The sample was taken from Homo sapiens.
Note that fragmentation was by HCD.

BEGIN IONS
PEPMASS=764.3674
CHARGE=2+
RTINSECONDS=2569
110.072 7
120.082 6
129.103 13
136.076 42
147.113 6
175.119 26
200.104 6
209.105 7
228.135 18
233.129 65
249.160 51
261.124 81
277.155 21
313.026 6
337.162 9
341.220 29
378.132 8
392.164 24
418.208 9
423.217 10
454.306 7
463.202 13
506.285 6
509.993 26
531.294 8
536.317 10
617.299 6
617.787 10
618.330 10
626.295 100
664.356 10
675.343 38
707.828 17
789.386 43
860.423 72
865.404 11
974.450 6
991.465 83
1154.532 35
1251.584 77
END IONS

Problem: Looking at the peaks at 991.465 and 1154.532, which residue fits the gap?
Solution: Observed 163.067, residue mass 163.063, matched to tyrosine (Y).

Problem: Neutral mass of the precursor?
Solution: A neutral mass of 1526.720 Da follows from (m/z − 1.00728) × 2.

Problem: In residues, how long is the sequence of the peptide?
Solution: It has 13 residues.

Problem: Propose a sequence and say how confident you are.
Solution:
1. IYPYMANGSLQDR	confident

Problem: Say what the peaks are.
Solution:
136.076 imm. Y
175.119 y1
233.129 internal-YP-28
249.160 a2
261.124 internal-YP
277.155 b2
392.164 internal-PYM
418.208 y3
463.202 internal-PYMA
531.294 y4
617.787 y11-17^2+
626.295 y11^2+
675.343 y6
707.828 y12^2+
789.386 y7
860.423 y8
991.465 y9
1154.532 y10
1251.584 y11